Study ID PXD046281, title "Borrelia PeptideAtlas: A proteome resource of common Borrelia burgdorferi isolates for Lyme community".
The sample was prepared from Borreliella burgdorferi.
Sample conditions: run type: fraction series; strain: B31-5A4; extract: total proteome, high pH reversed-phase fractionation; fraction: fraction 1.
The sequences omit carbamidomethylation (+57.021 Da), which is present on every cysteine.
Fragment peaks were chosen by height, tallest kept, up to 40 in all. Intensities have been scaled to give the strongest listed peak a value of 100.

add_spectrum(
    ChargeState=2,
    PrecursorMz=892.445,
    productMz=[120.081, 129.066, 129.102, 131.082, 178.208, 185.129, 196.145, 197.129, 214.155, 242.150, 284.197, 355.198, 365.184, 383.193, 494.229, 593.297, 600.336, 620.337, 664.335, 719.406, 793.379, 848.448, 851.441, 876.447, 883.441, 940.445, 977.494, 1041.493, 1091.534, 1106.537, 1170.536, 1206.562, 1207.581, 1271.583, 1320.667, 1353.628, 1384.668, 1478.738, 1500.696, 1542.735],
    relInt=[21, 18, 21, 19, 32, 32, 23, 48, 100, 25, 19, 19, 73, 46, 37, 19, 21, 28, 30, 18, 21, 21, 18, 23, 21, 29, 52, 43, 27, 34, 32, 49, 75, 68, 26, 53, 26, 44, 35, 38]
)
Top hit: QIGTLTETFEAVEM[Oxidation]AK, probability 0.99
Calculated mass: 1782.8710 Da
Backbone bonds with an ion: 11 of 15
Precursor neutral mass: 1782.875 Da
Peak labels: 120.081 -> imm. F; 129.102 -> y1-H2O; 214.155 -> a2; 242.150 -> b2; 365.184 -> y3; 383.193 -> b4-NH3; 494.229 -> y4; 593.297 -> y5; 600.336 -> y6-CH4SO; 664.335 -> y6; 793.379 -> y7; 876.447 -> y8-CH4SO; 883.441 -> precursor-H2O²⁺; 940.445 -> y8; 977.494 -> y9-CH4SO; 1041.493 -> y9; 1106.537 -> y10-CH4SO; 1170.536 -> y10; 1207.581 -> y11-CH4SO; 1271.583 -> y11; 1320.667 -> y12-CH4SO; 1384.668 -> y12; 1478.738 -> y14-CH4SO; 1542.735 -> y14